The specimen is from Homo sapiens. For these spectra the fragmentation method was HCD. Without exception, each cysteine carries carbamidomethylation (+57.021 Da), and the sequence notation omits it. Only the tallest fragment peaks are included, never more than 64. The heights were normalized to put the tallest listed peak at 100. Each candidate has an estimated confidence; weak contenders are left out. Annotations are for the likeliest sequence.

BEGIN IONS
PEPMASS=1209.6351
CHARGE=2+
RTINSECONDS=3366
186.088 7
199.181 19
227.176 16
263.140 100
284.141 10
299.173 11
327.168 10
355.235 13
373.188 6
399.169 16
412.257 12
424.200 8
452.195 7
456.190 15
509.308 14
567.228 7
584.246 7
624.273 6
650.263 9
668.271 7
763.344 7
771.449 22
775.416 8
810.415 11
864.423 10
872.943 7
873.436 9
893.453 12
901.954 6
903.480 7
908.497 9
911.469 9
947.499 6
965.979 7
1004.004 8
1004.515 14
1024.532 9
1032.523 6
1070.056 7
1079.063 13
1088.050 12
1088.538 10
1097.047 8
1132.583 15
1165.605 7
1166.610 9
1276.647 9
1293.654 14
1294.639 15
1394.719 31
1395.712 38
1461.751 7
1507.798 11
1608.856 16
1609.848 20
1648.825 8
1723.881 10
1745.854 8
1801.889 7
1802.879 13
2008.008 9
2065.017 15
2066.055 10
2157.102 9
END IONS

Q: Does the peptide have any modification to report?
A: Negative.

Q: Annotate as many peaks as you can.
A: {"263.140": "y2 +PF", "771.449": "y7", "908.497": "y8 +H", "1165.605": "y10 +QE", "1293.654": "y11 +Q", "1394.719": "y12 +T", "1507.798": "y13 +I", "1608.856": "y14 +T", "1723.881": "y15 +D", "1004.004": "y17++ +PW", "1032.523": "y18++ +G", "227.176": "b2 +LL", "355.235": "b3 +Q", "412.257": "b4 +G", "509.308": "b5 +P", "810.415": "b7 +WD", "911.469": "b8 +T", "1024.532": "b9 +I", "872.943": "b15++", "373.188": "y3-H2O", "1276.647": "y11-NH3", "1088.050": "y19-NH3++", "893.453": "b8-H2O", "864.423": "b15-NH3++", "1070.056": "b19-NH3++", "199.181": "a2", "186.088": "internal QG", "284.141": "internal PW", "299.173": "internal LQG", "399.169": "internal PWD", "456.190": "internal GPWD", "1004.515": "y17++ isotope", "1166.610": "y10 isotope", "1395.712": "y12 isotope", "1609.848": "y14 isotope"}

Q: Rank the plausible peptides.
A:
#1 LLQGPWDTITQQEHPILGQPF (confidence 0.99)